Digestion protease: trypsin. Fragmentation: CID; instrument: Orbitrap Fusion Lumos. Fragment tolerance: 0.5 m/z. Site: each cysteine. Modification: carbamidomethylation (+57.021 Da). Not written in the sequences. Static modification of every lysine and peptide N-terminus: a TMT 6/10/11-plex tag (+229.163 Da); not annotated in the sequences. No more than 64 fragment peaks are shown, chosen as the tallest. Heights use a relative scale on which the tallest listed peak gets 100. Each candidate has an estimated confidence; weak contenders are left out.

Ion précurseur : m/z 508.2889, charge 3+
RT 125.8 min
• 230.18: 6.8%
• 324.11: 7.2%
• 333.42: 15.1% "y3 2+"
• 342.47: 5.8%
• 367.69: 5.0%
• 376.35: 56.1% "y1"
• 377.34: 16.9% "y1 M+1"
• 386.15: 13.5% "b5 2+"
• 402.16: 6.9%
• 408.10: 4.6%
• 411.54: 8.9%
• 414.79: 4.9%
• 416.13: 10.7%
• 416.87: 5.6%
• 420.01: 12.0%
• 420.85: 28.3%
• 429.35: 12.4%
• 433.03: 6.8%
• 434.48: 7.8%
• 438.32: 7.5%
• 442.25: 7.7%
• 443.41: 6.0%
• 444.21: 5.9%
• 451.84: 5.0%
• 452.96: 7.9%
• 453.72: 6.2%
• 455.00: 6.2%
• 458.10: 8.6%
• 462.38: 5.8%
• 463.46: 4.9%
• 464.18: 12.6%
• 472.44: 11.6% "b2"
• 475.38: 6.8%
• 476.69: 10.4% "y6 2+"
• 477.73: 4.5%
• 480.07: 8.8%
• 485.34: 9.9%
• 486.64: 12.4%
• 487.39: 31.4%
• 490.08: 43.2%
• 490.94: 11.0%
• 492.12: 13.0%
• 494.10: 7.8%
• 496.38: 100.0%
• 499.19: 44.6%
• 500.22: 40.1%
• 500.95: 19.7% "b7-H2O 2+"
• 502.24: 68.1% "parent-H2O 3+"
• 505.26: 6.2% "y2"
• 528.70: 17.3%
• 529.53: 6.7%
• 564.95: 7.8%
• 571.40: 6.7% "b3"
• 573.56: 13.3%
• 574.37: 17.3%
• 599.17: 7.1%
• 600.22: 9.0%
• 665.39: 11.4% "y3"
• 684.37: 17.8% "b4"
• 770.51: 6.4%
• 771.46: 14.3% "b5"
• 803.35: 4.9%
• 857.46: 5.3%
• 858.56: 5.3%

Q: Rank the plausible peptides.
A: ELVLSSCEK 0.99

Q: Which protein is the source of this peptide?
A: BRCA2 and CDKN1A interacting protein (Bccip, D3ZB65), residues 203 to 211.